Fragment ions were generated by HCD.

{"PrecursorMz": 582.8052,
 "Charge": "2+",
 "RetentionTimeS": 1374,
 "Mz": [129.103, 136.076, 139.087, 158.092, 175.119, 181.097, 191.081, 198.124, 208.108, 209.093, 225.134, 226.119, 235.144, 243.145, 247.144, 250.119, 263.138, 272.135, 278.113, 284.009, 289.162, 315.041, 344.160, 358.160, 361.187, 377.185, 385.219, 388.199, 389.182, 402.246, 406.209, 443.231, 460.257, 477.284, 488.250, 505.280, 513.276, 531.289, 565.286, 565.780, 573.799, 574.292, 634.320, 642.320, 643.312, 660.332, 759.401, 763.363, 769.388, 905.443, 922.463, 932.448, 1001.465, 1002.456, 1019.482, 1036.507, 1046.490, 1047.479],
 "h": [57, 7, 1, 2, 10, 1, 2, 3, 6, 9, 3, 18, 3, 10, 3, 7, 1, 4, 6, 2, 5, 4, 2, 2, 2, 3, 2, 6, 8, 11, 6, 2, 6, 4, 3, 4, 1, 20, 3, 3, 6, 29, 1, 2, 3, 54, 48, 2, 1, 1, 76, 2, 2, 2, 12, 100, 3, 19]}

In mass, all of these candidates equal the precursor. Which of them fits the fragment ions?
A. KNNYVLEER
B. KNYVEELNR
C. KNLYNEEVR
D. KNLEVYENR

Candidate B, KNYVEELNR. The matched b and y ions number 4 for A, 13 for B, 4 for C and 5 for D.

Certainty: secure
Assigned peaks: 175.119 [y1 +R], 289.162 [y2 +N], 402.246 [y3 +L], 531.289 [y4 +E], 660.332 [y5 +E], 759.401 [y6 +V], 922.463 [y7 +Y], 1036.507 [y8 +N], 243.145 [b2 +KN], 406.209 [b3 +Y], 505.280 [b4 +V], 634.320 [b5 +E], 763.363 [b6 +E], 158.092 [y1-NH3], 272.135 [y2-NH3], 385.219 [y3-NH3], 513.276 [y4-H2O], 642.320 [y5-H2O], 643.312 [y5-NH3], 905.443 [y7-NH3], 1019.482 [y8-NH3], 225.134 [b2-H2O], 226.119 [b2-NH3], 388.199 [b3-H2O], 389.182 [b3-NH3], 488.250 [b4-NH3], 477.284 [a4], 573.799 [precursor-H2O++], 574.292 [precursor-NH3++], 235.144 [internal-YV-CO], 250.119 [internal-NY-CO], 263.138 [internal-YV], 278.113 [internal-NY], 358.160 [internal-VEE], 377.185 [internal-NYV], 136.076 [immonium Y]